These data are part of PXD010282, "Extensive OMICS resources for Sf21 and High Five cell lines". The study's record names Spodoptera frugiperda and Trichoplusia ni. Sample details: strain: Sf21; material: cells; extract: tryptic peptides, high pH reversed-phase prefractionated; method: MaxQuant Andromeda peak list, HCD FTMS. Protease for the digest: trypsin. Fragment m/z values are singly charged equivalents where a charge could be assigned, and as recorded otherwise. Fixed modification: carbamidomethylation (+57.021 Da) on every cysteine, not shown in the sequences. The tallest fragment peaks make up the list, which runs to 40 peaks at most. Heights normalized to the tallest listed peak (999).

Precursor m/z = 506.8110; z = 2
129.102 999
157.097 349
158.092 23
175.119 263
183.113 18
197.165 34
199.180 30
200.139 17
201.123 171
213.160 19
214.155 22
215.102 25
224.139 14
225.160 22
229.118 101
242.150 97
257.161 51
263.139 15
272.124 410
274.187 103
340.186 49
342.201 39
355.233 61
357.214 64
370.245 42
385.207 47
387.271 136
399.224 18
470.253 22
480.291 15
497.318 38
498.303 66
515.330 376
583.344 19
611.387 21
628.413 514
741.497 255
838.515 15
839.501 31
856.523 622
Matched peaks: 175.12 -> y1; 274.19 -> y2; 387.27 -> y3; 515.33 -> y4; 628.41 -> y5; 741.50 -> y6; 856.52 -> y7; 157.10 -> b2; 272.12 -> b3; 385.21 -> b4; 158.09 -> y1-NH3; 257.16 -> y2-NH3; 370.25 -> y3-NH3; 497.32 -> y4-H2O; 611.39 -> y5-NH3; 839.50 -> y7-NH3; 129.10 -> a2; 357.21 -> a4; 201.12 -> int DL-CO; 213.16 -> int LV; 214.16 -> int LQ-CO; 215.10 -> int VD; 229.12 -> int DL; 242.15 -> int LQ; 342.20 -> int DLL; 355.23 -> int LLQ
Best hit: GVDLLQLVR (prob. 0.99)
PTMs: none; Molecular formula: C45H81N13O13; Error: -0.2 ppm; Share of listed intensity explained: 93%; Cleavages seen: 7 of 8; Taxon: Spodoptera frugiperda; Neutral mass: 1011.607 Da